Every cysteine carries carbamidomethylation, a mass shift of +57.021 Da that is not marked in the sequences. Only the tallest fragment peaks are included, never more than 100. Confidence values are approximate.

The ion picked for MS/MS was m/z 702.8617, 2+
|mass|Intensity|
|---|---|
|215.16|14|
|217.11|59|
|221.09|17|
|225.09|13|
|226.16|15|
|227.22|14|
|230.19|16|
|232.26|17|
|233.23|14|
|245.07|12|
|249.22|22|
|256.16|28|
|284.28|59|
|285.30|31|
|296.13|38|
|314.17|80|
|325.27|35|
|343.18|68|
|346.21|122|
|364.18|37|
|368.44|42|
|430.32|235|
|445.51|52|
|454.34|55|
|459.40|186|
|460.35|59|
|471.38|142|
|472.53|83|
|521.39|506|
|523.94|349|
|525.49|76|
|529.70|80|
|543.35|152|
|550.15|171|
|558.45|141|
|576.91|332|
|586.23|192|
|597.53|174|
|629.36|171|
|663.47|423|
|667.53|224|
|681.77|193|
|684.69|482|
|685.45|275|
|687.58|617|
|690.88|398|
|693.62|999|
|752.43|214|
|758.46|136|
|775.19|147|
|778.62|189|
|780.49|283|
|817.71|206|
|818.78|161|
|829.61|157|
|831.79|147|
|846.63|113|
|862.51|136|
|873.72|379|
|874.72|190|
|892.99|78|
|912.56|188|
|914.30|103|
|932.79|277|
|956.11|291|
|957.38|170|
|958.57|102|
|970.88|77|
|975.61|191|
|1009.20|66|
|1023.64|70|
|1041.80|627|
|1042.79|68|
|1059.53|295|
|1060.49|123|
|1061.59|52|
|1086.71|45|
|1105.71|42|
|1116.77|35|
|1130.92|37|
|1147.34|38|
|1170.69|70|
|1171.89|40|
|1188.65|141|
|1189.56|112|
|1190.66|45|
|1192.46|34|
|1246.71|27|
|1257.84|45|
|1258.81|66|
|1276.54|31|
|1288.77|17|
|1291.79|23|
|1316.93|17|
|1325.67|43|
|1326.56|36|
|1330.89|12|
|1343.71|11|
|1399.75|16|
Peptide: FSEPDASKLPWK (99%)
Modified residues: none | Backbone bonds with an ion: 8 of 11 | Stretches of unproven order: P4-D5, S7-K8, P10-W11
Peak annotations: [(430.32, "y3"), (543.35, "y4"), (758.46, "y6"), (829.61, "y7"), (1041.80, "y9"), (521.39, "y9^2+"), (1170.69, "y10"), (586.23, "y10^2+"), (1257.84, "y11"), (364.18, "b3"), (862.51, "b8"), (975.61, "b9"), (1258.81, "b11"), (525.49, "y4-H2O"), (1023.64, "y9-H2O"), (576.91, "y10-H2O^2+"), (217.11, "b2-H2O"), (346.21, "b3-H2O"), (558.45, "b5-H2O"), (629.36, "b6-H2O or y11^2+"), (693.62, "precursor-H2O^2+"), (1042.79, "y9 iso1")]

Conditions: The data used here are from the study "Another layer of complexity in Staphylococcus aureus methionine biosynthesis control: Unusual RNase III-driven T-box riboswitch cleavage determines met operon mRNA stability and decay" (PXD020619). Sample organism: Staphylococcus aureus subsp. aureus str. Newman. Sample conditions: strain: Newman; material: cells; medium: chemically defined medium without methionine; treatment: methionine addition after methionine deprivation; dose: 10 mM methionine. Protease: trypsin. Fragment masses are of low resolution, good to about 0.5 m/z.